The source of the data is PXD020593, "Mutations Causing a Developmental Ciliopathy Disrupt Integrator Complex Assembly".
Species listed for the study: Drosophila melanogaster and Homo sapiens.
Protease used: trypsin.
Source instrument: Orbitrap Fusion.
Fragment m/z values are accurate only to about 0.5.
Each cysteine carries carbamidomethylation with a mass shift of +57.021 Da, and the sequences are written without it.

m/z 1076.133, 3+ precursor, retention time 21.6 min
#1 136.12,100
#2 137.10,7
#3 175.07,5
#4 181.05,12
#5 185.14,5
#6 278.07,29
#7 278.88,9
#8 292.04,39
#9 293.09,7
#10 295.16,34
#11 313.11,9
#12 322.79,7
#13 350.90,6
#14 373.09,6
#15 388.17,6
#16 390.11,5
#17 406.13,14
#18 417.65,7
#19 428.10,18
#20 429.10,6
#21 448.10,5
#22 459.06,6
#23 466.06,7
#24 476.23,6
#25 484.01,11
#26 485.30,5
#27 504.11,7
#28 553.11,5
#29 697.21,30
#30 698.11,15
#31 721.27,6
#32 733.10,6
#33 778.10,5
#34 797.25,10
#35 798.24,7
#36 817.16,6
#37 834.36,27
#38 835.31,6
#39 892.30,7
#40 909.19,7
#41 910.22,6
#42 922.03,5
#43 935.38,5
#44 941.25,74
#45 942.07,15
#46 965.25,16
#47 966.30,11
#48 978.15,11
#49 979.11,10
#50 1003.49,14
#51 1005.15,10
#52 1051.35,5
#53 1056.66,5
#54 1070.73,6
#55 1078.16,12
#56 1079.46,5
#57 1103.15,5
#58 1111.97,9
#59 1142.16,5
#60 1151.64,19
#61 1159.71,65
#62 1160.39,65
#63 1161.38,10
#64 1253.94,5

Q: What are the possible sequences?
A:
  GGYQPSMGMPSQYSYQGNSQIMHGSSQYR	99%

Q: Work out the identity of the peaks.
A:
| m/z | ion |
|---|---|
| 136.12 | immonium Y |
| 175.07 | y1 |
| 278.07 | b3 |
| 388.17 | b4-18 |
| 406.13 | b4 |
| 417.65 | y7^2+ |
| 448.10 | y3-18 |
| 466.06 | y3 |
| 553.11 | y4 |
| 697.21 | y6 |
| 698.11 | y6 isotope |
| 721.27 | b7 |
| 778.10 | b8 |
| 797.25 | y14^2+ |
| 834.36 | y7 |
| 835.31 | y7 isotope |
| 892.30 | b9-17 |
| 909.19 | b9 |
| 922.03 | y16^2+ |
| 941.25 | y25^3+ |
| 965.25 | y8 |
| 966.30 | y8 isotope |
| 1003.49 | y17^2+ |
| 1159.71 | y20^2+ |
| 1253.94 | y22^2+ |

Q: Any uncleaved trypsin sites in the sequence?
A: It has none.

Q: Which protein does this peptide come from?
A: Ataxin-2 homolog (Atx2, Q8SWR8, Drosophila melanogaster), residues 444 to 472.

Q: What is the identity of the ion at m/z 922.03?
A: The signal at m/z 922.03 is annotated y16^2+: the last 16 residues (SYQGNSQIMHGSSQYR), charge 2+.

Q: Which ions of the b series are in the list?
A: b3, b4, b7, b8 and b9.